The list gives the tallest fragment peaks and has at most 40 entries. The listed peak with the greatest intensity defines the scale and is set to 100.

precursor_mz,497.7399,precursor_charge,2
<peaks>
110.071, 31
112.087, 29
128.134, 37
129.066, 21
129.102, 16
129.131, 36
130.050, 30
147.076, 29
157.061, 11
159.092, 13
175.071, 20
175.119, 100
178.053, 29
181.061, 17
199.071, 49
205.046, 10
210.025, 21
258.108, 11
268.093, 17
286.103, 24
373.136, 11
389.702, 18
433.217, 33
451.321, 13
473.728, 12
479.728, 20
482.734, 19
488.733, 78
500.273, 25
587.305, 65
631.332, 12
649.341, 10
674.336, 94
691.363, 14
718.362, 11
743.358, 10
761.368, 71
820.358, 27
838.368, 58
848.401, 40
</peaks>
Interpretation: [Acetyl]-SSSSSWRR - 0.99
Theoretical neutral mass: 993.4628 Da
Precursor mass error: +2.5 ppm
Intensity explained: 65%
Protein match: Acyl-coenzyme A diphosphatase NUDT19 (Nudt19, P11930)
Position in protein: 2-9
Species: Mus musculus
Precursor neutral mass: 993.465 Da
Stretches of unproven order: S4-R7
Peak labels: 112.087 [imm R-NH3], 130.050 [b1], 147.076 [SS-CO internal], 157.061 [SS-H2O internal], 159.092 [imm W], 175.071 [SS internal], 175.119 [y1], 199.071 [b2-H2O], 286.103 [b3-H2O], 373.136 [b4-H2O], 389.702 [y6++], 433.217 [y7++], 488.733 [parent-H2O++], 500.273 [y3-NH3], 587.305 [y4-NH3], 674.336 [y5-NH3], 691.363 [y5], 761.368 [y6-NH3], 820.358 [b7], 848.401 [y7-NH3]

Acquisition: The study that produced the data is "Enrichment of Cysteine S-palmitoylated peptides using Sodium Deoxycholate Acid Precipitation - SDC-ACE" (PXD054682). Species listed for the study: Acyrthosiphon pisum and Mus musculus. The proteins were cleaved with trypsin. Fragmentation technique: HCD.